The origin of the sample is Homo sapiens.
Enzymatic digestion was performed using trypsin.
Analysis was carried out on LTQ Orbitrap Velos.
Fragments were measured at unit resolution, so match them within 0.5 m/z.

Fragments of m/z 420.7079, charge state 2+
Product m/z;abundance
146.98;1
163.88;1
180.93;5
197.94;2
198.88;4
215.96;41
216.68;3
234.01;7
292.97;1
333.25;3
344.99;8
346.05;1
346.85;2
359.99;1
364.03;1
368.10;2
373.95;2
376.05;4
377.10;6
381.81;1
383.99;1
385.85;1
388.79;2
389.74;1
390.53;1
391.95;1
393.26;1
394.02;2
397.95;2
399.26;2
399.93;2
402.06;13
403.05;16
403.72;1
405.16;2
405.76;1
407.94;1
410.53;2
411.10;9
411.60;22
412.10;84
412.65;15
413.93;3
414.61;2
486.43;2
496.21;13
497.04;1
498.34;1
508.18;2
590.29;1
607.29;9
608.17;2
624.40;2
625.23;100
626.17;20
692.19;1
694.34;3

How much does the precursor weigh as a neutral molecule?
Take the m/z, subtract 1.00728, multiply what remains by 2, and you get 839.401 Da.

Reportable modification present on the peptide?
None to report.

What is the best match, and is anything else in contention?
SKADYEK - good

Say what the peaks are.
b2-NH3+ at 198.88, b2+ at 215.96, y6++ at 377.10, b4+ at 402.06, parent-H2O++ at 412.10, y5-H2O+ at 607.29, y5-H2O+ 13C at 608.17, y5+ at 625.23, y5+ 13C at 626.17, b6+ at 694.34

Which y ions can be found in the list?
y5 and y6.

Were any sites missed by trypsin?
Number missed: 1, directly after K2.

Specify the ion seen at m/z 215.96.
At m/z 215.96: b2+, corresponding to the first 2 residues (SK), charge 1+.

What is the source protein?
Immunoglobulin kappa constant (IGKC, P01834), residues 75 to 81; number of other genes with the same peptide: 1.